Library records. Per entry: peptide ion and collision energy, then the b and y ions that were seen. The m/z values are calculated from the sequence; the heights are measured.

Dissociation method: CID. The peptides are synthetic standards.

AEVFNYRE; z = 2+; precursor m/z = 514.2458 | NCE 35
148.060 (10) <y1>,
201.087 (539) <b2>,
300.155 (350) <b3>,
304.162 (120) <y2>,
414.206 (400) <y6++>,
440.719 (130) <b7++>,
447.224 (150) <b4>,
467.225 (190) <y3>,
478.727 (40) <y7++>,
561.267 (80) <b5>,
581.268 (440) <y4>,
724.330 (30) <b6>,
728.336 (999) <y5>,
827.405 (839) <y6>,
880.431 (130) <b7>

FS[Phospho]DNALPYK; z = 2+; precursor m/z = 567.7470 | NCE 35
310.176 (40) <y2>,
315.074 (30) <b2>,
407.229 (999) <y3>,
520.313 (180) <y4>,
544.144 (40) <b4>,
591.350 (40) <y5>,
615.181 (30) <b5>,
705.393 (50) <y6>,
728.265 (110) <b6>,
820.420 (50) <y7>,
987.418 (20) <y8>,
988.381 (20) <b8>

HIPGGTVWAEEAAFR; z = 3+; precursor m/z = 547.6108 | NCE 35
175.119 (90) <y1>,
197.116 (10) <y3++>,
251.150 (60) <b2>,
297.156 (10) <y5++>,
322.187 (819) <y2>,
331.685 (120) <b7++>,
361.677 (60) <y6++>,
393.224 (639) <y3>,
397.196 (180) <y7++>,
424.724 (430) <b8++>,
460.243 (689) <b9++>,
462.246 (20) <b5>,
464.262 (390) <y4>,
490.235 (919) <y8++>,
524.764 (539) <b10++>,
539.769 (40) <y9++>,
563.294 (140) <b6>,
589.285 (390) <b11++>,
590.293 (300) <y10++>,
593.304 (350) <y5>,
618.804 (30) <y11++>,
624.804 (679) <b12++>,
647.315 (20) <y12++>,
660.323 (999) <b13++>,
662.362 (799) <b7>,
695.841 (60) <y13++>,
722.347 (729) <y6>,
733.857 (609) <b14++>,
793.384 (310) <y7>,
848.441 (150) <b8>,
919.478 (90) <b9>,
979.463 (190) <y8>,
1048.521 (20) <b10>

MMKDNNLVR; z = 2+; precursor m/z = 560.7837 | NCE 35
175.119 (230) <y1>,
251.161 (20) <y4++>,
263.088 (60) <b2>,
274.187 (270) <y2>,
387.271 (20) <y3>,
391.183 (10) <b3>,
424.194 (30) <b7++>,
429.743 (150) <y7++>,
495.263 (300) <y8++>,
501.314 (919) <y4>,
506.210 (40) <b4>,
615.357 (20) <y5>,
620.253 (110) <b5>,
730.384 (50) <y6>,
734.296 (30) <b6>,
847.380 (70) <b7>,
858.479 (999) <y7>,
946.448 (190) <b8>

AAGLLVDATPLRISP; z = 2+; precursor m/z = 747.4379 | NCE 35
313.187 (20) <b4>,
426.271 (60) <b5>,
472.288 (30) <y4>,
525.340 (90) <b6>,
585.372 (10) <y5>,
589.848 (150) <b12++>,
591.348 (10) <y11++>,
640.366 (170) <b7>,
646.390 (190) <b13++>,
676.401 (90) <y13++>,
682.425 (350) <y6>,
689.906 (999) <b14++>,
711.404 (80) <b8>,
711.919 (30) <y14++>,
783.472 (110) <y7>,
812.451 (170) <b9>,
854.509 (80) <y8>,
969.536 (180) <y9>,
1022.588 (30) <b11>,
1068.605 (100) <y10>,
1178.689 (80) <b12>,
1181.689 (50) <y11>,
1291.773 (150) <b13>,
1378.805 (80) <b14>

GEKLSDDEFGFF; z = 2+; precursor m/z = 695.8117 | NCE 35
313.155 (116) <y2>,
315.166 (74) <b3>,
370.176 (137) <y3>,
428.250 (168) <b4>,
437.693 (84) <b8++>,
511.227 (84) <b9++>,
515.282 (179) <b5>,
517.245 (200) <y4>,
539.738 (63) <b10++>,
602.780 (137) <y10++>,
613.272 (999) <b11++>,
630.309 (284) <b6>,
646.287 (347) <y5>,
667.301 (999) <y11++>,
745.336 (147) <b7>,
761.314 (147) <y6>,
874.379 (221) <b8>,
876.341 (137) <y7>,
963.373 (158) <y8>,
1021.447 (347) <b9>,
1076.457 (231) <y9>,
1078.469 (305) <b10>,
1204.552 (32) <y10>,
1225.537 (389) <b11>

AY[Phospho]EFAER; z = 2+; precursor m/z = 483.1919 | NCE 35
175.119 (140) <y1>,
304.162 (240) <y2>,
315.074 (709) <b2>,
375.199 (490) <y3>,
444.117 (599) <b3>,
447.673 (50) <y6++>,
522.267 (649) <y4>,
591.185 (170) <b4>,
651.310 (999) <y5>,
662.222 (90) <b5>,
791.265 (70) <b6>,
894.339 (130) <y6>

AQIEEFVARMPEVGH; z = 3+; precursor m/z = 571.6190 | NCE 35
200.103 (70) <b2>,
313.187 (30) <b3>,
413.205 (20) <y7++>,
442.230 (10) <b4>,
448.724 (30) <y8++>,
498.258 (30) <y9++>,
522.777 (70) <b9++>,
538.262 (60) <y5>,
636.314 (60) <y11++>,
669.302 (20) <y6>,
700.835 (340) <y12++>,
757.377 (999) <y13++>,
779.390 (30) <b14++>